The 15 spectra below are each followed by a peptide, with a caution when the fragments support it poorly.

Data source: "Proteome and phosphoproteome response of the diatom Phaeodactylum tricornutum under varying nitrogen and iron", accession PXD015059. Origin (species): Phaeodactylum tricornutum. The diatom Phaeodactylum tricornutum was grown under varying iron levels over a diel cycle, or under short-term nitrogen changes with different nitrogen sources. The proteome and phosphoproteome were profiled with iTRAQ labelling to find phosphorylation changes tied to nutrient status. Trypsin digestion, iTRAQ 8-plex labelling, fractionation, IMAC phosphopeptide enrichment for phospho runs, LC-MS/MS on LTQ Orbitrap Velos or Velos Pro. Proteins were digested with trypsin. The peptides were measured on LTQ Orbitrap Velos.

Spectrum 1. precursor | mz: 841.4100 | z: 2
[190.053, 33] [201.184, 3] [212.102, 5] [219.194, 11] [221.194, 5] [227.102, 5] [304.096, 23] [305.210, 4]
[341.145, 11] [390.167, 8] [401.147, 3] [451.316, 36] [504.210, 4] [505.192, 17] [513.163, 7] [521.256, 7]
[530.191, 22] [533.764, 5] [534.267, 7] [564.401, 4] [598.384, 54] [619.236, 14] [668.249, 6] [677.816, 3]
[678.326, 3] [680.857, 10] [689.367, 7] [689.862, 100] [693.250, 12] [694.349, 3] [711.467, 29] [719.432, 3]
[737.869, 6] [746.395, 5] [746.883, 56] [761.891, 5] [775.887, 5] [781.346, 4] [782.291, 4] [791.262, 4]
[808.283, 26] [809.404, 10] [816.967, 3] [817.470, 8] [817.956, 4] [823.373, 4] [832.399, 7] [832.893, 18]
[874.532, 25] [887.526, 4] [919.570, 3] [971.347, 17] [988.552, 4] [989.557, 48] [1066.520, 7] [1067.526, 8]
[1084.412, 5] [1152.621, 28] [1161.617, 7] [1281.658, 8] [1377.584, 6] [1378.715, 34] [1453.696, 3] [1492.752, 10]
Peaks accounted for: 451.316: y1, 598.384: y2, 711.467: y3, 874.532: y4, 989.557: y5, 1152.621: y6, 1281.658: y7, 1378.715: y8, 689.862: y8²⁺, 1492.752: y9, 746.883: y9²⁺, 190.053: b1, 304.096: b2, 401.147: b3, 530.191: b4, 693.250: b5, 808.283: b6, 971.347: b7, 680.857: y8-H2O²⁺, 737.869: y9-H2O²⁺, 513.163: b4-NH3, 791.262: b6-NH3, 809.404: parent-CH4SO²⁺, 832.399: parent-H2O²⁺, 832.893: parent-NH3²⁺, 212.102: int. NP, 227.102: int. PE, 341.145: int. NPE, 390.167: int. PEY, 504.210: int. NPEY, 505.192: int. PEYD, 668.249: int. PEYDY, 305.210: whole tag
Suggested sequence: [+42.0106]-M[+15.9949]NPEYDYLFK[+304.2054] (prob. 0.99)
Modifications: acetylation on the N-terminus, oxidation on M1 and an iTRAQ 8-plex tag on K10; Explained intensity: 81%; Species: Phaeodactylum tricornutum; Neutral mass: 1680.805 Da

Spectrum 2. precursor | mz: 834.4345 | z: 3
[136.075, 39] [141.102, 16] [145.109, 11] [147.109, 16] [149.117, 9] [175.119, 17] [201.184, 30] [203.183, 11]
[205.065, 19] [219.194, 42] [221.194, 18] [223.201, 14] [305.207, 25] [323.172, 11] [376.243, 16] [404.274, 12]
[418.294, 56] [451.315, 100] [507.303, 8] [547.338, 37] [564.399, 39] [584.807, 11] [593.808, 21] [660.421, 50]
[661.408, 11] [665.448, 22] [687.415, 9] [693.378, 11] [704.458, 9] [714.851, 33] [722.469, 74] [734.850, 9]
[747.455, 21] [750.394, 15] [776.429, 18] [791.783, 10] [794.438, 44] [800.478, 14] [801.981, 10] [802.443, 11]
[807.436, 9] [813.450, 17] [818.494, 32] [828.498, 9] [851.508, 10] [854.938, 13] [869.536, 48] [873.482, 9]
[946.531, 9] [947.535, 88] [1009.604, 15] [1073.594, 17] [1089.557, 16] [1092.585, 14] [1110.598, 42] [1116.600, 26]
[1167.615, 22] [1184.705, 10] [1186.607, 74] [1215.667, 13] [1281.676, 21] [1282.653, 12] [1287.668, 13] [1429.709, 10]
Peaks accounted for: 175.119: y1, 687.415: y6, 802.443: y7, 873.482: y8, 507.303: b2, 794.438: b4, 1116.600: b8, 1215.667: b9, 1167.615: y11-H2O, 584.807: y11-NH3²⁺, 776.429: b4-H2O
Suggested sequence: [+304.2054]-TTWTPPAGVTPSQADVAQTIR (prob. 0.90)
Modifications: an iTRAQ 8-plex tag on the N-terminus; Explained intensity: 13%; Species: Phaeodactylum tricornutum; Neutral mass: 2500.282 Da

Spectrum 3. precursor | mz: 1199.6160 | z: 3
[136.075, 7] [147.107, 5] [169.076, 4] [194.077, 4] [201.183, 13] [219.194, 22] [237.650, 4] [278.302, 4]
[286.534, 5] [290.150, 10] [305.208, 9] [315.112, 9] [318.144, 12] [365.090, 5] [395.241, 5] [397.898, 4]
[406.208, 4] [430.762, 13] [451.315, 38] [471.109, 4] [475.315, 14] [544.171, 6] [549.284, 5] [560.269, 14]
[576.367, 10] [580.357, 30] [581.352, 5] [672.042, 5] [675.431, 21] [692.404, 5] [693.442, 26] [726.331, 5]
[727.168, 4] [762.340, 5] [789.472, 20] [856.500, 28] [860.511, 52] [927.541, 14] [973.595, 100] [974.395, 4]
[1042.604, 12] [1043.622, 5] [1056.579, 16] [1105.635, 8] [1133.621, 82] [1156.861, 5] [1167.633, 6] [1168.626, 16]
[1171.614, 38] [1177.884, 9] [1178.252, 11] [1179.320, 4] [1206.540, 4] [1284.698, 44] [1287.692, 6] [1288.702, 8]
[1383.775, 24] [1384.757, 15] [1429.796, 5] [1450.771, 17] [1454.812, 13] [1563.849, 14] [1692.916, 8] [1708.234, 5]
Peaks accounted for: 451.315: y1, 580.357: y2, 693.442: y3, 856.500: y4, 927.541: y5, 1056.579: y6, 1171.614: y7, 1284.698: y8, 1383.775: y9, 1454.812: y10, 475.315: b2, 576.367: b3, 675.431: b4, 789.472: b5, 860.511: b6, 973.595: b7, 1133.621: b8, 1287.692: b10, 1450.771: b11, 1563.849: b12, 1692.916: b13, 1105.635: a8, 315.112: int. C[+57.0215]PG, 318.144: int. PGY, 560.269: int. PGYIE, 136.075: imm. Y, 1288.702: b10 M+1
Suggested sequence: [+304.2054]-GITVNAIC[+57.0215]PGYIESDM[+15.9949]TAVLDEAYLEK[+304.2054] (prob. 0.99)
Modifications: an iTRAQ 8-plex tag on the N-terminus, carbamidomethylation on C8, oxidation on M16 and an iTRAQ 8-plex tag on K27; Explained intensity: 73%; Species: Phaeodactylum tricornutum; Neutral mass: 3595.826 Da

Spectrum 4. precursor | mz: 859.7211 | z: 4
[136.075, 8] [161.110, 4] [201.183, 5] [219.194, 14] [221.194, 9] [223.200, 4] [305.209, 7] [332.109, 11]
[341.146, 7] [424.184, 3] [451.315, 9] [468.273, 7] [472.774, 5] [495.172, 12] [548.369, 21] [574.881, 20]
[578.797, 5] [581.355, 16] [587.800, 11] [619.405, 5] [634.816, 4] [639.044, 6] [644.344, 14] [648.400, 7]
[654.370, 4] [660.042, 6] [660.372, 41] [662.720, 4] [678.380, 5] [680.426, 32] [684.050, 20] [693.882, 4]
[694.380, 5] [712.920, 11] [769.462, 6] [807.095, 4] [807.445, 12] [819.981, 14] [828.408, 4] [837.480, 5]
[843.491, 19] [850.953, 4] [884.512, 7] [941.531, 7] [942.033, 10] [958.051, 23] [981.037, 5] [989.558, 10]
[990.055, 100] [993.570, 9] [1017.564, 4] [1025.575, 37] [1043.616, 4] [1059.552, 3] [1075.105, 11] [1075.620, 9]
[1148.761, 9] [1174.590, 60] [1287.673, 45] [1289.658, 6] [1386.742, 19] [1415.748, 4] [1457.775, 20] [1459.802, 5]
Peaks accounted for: 451.315: y1, 548.369: y2, 619.405: y3, 1148.761: y5, 574.881: y5²⁺, 648.400: y6²⁺, 712.920: y7²⁺, 769.462: y8²⁺, 819.981: y9²⁺, 884.512: y10²⁺, 941.531: y11²⁺, 990.055: y12²⁺, 660.372: y12³⁺, 1025.575: y13²⁺, 684.050: y13³⁺, 1075.105: y14²⁺, 468.273: b1, 581.355: b2, 680.426: b3, 843.491: b4, 1059.552: b6, 1174.590: b7, 1287.673: b8, 1386.742: b9, 1457.775: b10, 958.051: y12-CH4SO²⁺, 993.570: y13-CH4SO²⁺, 332.109: int. TDD, 341.146: int. PNE, 495.172: int. YTDD, 136.075: imm. Y, 305.209: whole tag, 942.033: y11²⁺ M+1
Suggested sequence: [+304.2054]-YIVYTDDLVAPNETIEM[+15.9949]PK[+304.2054]APK[+304.2054] (prob. 0.99)
Modifications: an iTRAQ 8-plex tag on the N-terminus, oxidation on M17, an iTRAQ 8-plex tag on K19 and an iTRAQ 8-plex tag on K22; Explained intensity: 77%; Neutral mass: 3434.855 Da

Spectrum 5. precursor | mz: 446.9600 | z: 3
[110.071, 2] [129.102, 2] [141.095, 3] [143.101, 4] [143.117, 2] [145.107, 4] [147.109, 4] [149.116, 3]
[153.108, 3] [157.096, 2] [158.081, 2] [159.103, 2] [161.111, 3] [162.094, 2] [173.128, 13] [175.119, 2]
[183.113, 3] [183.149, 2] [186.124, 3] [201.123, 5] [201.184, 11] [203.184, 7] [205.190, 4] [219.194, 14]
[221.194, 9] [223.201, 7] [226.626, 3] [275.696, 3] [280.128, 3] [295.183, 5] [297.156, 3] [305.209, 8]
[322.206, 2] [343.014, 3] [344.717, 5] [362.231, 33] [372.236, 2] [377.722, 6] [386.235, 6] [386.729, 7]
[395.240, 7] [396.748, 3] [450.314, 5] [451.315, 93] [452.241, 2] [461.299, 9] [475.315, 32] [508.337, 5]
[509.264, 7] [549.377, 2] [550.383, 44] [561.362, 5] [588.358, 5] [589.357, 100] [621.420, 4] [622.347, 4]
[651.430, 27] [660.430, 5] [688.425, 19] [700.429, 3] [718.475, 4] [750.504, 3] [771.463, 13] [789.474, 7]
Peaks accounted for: 451.315: y1, 550.383: y2, 275.696: y2²⁺, 651.430: y3, 750.504: y4, 362.231: b1, 475.315: b2, 589.357: b3, 688.425: b4, 789.474: b5, 771.463: b5-H2O, 561.362: a3, 660.430: a4, 173.128: int. VT-CO, 183.113: int. VT-H2O, 201.123: int. VT, 305.209: whole tag
Suggested sequence: [+304.2054]-GLNVTVK[+304.2054] (prob. 0.99)
Modifications: an iTRAQ 8-plex tag on the N-terminus and an iTRAQ 8-plex tag on K7; Explained intensity: 67%; Species: Phaeodactylum tricornutum; Neutral mass: 1337.858 Da

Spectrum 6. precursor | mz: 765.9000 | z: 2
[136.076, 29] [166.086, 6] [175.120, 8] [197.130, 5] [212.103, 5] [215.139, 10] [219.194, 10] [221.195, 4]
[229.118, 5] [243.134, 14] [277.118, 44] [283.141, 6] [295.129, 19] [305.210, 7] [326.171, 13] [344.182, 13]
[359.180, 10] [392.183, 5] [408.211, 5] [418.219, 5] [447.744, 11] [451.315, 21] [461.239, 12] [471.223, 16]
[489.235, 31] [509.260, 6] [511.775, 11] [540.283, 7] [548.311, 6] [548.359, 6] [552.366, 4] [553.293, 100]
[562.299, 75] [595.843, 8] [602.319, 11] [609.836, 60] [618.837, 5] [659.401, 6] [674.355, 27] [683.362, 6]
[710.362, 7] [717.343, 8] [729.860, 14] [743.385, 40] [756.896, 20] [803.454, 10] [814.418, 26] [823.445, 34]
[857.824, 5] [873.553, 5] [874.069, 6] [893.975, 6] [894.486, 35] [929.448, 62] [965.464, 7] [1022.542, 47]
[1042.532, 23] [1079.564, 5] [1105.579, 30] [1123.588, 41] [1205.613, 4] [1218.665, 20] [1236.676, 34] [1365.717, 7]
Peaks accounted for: 166.086: y1, 295.129: y2, 408.211: y3, 509.260: y4, 710.362: b3, 823.445: b4, 894.486: b5, 1022.542: b6, 1123.588: b7, 1236.676: b8, 1365.717: b9, 277.118: y2-H2O, 1105.579: b7-H2O, 1218.665: b8-H2O, 756.896: parent-H2O²⁺, 326.171: int. TLE-H2O, 344.182: int. TLE, 305.210: whole tag
Suggested sequence: [+304.2054]-FEEIAQTLEF (prob. 0.99)
Modifications: an iTRAQ 8-plex tag on the N-terminus; Explained intensity: 34%; Species: Phaeodactylum tricornutum; Neutral mass: 1529.785 Da

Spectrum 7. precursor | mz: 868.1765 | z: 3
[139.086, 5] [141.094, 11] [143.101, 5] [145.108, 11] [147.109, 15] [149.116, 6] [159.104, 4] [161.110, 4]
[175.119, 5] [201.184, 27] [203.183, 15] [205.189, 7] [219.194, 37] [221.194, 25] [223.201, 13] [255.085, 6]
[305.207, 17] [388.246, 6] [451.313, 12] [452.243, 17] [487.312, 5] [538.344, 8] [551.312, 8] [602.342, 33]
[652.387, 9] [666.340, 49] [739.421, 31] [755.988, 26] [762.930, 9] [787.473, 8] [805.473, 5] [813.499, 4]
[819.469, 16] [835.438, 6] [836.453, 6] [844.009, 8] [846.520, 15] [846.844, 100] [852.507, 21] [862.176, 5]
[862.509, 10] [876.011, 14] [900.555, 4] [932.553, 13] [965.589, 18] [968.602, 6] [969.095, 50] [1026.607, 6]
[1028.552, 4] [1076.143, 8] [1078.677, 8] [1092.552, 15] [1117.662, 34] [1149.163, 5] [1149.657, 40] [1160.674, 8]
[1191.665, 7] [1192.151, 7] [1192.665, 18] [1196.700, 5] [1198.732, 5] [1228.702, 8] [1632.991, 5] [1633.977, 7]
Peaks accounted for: 451.313: y1, 538.344: y2, 652.387: y3, 739.421: y4, 852.507: y5, 965.589: y6, 1078.677: y7, 755.988: y8²⁺, 813.499: y9²⁺, 969.095: y12²⁺, 1026.607: y13²⁺, 1076.143: y14²⁺, 452.243: b1, 551.312: b2, 666.340: b3, 1092.552: b7, 762.930: b8²⁺, 819.469: b9²⁺, 876.011: b10²⁺, 932.553: b11²⁺, 487.312: b2-CH4SO, 602.342: b3-CH4SO, 1028.552: b7-CH4SO, 846.844: parent-CH4SO³⁺, 862.176: parent-H2O³⁺, 862.509: parent-NH3³⁺
Suggested sequence: [+304.2054]-M[+15.9949]VDPLTDK[+304.2054]IIISNSK[+304.2054] (prob. 0.99)
Modifications: an iTRAQ 8-plex tag on the N-terminus, oxidation on M1, an iTRAQ 8-plex tag on K8 and an iTRAQ 8-plex tag on K15; Explained intensity: 54%; Species: Phaeodactylum tricornutum; Neutral mass: 2601.508 Da

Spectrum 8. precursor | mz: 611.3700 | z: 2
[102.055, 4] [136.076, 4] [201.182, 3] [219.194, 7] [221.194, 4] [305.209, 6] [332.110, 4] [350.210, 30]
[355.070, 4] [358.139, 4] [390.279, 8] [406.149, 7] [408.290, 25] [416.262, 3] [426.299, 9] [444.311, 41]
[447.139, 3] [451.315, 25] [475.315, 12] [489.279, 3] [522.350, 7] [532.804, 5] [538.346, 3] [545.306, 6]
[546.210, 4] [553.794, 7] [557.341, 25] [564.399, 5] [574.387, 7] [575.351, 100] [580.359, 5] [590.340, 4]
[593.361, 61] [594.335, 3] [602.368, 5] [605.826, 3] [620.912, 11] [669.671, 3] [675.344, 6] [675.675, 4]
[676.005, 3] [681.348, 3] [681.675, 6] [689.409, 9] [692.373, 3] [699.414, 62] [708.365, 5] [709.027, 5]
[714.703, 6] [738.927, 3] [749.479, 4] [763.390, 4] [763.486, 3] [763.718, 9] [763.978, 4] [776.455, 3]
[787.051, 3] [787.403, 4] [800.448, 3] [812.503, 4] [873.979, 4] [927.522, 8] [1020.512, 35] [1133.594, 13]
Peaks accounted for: no assignments
Suggested sequence: unassigned
Neutral mass: 1220.725 Da

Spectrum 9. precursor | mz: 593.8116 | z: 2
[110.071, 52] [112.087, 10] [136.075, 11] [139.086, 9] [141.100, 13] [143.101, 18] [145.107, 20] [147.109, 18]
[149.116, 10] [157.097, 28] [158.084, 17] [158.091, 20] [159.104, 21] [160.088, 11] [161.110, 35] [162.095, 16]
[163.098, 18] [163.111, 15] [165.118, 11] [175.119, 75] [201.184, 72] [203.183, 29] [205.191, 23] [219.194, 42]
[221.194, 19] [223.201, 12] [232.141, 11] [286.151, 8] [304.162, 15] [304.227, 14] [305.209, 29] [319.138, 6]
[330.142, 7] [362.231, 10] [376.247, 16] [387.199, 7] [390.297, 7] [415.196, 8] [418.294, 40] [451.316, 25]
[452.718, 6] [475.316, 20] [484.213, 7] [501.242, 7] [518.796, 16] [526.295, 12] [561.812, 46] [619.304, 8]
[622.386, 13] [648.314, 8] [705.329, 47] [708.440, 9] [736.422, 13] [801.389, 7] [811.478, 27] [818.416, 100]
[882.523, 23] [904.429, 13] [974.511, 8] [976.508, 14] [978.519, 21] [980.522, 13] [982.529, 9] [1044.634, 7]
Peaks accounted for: 175.119: y1, 304.162: y2, 418.294: b1, 475.316: b2, 622.386: b3, 736.422: b4, 158.091: y1-NH3, 286.151: y2-H2O, 387.199: y3-CH4SO, 501.242: y4-CH4SO, 705.329: y6-CH4SO, 390.297: a1, 561.812: parent-CH4SO²⁺, 112.087: imm. R-NH3, 305.209: whole tag
Suggested sequence: [+304.2054]-LGFNM[+15.9949]ER (prob. 0.80) or other (prob. 0.20)
Neutral mass: 1185.609 Da

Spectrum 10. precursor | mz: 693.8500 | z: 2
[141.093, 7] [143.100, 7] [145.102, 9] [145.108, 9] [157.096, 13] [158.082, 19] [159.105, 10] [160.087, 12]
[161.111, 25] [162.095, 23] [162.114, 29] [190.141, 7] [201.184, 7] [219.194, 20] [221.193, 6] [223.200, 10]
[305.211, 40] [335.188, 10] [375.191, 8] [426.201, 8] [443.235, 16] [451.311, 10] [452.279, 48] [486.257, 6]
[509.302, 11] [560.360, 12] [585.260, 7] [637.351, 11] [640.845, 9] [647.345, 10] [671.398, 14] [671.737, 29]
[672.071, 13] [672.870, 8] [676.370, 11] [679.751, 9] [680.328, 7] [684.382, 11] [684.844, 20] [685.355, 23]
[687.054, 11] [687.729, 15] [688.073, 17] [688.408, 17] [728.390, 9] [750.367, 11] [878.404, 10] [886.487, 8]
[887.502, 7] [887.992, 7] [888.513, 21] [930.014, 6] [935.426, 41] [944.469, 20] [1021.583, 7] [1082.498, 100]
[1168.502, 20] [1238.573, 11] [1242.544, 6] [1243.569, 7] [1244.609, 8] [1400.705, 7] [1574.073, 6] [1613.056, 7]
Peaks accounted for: 443.235: y5, 878.404: y10, 935.426: y11, 452.279: b1, 509.302: b2, 637.351: b4, 944.469: b7, 426.201: y5-NH3, 676.370: b5-H2O, 684.844: parent-H2O²⁺, 685.355: parent-NH3²⁺, 305.211: whole tag
Suggested sequence: [+304.2054]-FGGAGSYPGGGR (prob. 0.40) or other (prob. 0.60)
Neutral mass: 1385.685 Da

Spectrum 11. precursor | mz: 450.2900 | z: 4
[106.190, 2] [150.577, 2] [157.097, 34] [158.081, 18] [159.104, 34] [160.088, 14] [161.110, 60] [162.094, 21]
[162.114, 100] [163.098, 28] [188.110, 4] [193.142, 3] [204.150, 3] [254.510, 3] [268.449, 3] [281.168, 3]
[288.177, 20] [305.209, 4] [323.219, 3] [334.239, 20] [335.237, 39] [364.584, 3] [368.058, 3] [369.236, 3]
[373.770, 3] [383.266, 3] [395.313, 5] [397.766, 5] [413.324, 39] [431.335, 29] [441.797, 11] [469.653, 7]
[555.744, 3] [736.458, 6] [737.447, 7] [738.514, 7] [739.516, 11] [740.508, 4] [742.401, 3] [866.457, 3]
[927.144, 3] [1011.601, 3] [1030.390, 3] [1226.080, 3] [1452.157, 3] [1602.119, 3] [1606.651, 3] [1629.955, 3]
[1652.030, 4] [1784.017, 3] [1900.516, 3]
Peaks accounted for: no assignments
Suggested sequence: no confident match
Neutral mass: 1797.131 Da

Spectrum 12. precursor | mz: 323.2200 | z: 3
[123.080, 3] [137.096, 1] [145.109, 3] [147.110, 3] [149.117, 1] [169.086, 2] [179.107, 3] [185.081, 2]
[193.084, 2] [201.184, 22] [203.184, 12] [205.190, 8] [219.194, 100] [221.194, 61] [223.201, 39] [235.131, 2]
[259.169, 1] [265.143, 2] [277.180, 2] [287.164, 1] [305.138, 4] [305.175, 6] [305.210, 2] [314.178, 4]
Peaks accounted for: no assignments
Suggested sequence: none found
Neutral mass: 966.638 Da

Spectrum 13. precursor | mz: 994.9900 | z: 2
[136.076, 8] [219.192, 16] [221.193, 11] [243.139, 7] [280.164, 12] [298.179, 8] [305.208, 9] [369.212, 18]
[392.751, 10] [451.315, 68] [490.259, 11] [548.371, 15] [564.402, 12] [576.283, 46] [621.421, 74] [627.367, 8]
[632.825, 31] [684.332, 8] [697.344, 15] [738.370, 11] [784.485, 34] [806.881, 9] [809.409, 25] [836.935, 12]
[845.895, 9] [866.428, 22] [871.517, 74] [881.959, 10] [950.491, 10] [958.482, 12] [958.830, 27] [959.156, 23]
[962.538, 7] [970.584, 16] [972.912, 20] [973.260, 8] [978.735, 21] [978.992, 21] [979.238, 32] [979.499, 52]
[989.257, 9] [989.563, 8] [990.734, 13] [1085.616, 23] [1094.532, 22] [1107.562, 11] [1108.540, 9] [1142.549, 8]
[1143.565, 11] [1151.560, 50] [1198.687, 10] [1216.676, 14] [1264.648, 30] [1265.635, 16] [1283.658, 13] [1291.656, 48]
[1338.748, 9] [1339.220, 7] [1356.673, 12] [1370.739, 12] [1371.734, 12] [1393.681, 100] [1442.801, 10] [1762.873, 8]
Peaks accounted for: no assignments
Suggested sequence: no confident match
Neutral mass: 1987.965 Da

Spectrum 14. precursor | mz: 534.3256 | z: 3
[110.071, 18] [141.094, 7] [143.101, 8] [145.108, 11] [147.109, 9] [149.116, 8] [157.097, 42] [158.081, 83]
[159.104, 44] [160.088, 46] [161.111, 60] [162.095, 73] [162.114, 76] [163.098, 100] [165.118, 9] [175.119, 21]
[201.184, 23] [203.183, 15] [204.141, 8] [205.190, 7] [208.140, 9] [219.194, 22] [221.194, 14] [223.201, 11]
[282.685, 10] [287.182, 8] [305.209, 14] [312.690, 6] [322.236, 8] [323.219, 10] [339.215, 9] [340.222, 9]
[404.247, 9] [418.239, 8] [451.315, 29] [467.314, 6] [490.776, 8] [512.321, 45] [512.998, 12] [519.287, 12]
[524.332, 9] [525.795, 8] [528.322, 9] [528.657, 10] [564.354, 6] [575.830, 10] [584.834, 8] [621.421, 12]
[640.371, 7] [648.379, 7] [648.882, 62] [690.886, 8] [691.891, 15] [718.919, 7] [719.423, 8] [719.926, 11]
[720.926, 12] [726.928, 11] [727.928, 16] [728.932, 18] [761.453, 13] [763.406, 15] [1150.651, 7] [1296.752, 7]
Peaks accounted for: 451.315: y1, 621.421: y3, 312.690: b2²⁺, 490.776: b6²⁺, 519.287: b7²⁺, 1150.651: b8, 575.830: b8²⁺, 528.322: parent-H2O³⁺, 528.657: parent-NH3³⁺
Suggested sequence: [+304.2054]-YRSPATGLK[+304.2054] (prob. 0.30) or other (prob. 0.70)
Neutral mass: 1599.955 Da

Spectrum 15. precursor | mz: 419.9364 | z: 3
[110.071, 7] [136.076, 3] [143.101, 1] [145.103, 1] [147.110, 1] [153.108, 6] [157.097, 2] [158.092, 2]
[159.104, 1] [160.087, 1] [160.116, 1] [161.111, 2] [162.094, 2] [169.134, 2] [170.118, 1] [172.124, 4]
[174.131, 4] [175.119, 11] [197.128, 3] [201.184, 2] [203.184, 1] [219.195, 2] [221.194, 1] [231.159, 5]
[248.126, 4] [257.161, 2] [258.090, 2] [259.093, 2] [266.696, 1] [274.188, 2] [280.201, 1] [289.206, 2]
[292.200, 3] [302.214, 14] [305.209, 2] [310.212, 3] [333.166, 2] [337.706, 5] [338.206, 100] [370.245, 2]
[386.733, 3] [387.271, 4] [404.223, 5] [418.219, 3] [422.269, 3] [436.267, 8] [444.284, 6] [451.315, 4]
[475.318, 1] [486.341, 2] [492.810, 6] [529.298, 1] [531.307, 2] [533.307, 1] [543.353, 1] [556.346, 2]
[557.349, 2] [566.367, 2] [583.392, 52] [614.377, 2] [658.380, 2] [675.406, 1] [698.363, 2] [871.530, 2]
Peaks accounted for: no assignments
Suggested sequence: unknown
Neutral mass: 1256.787 Da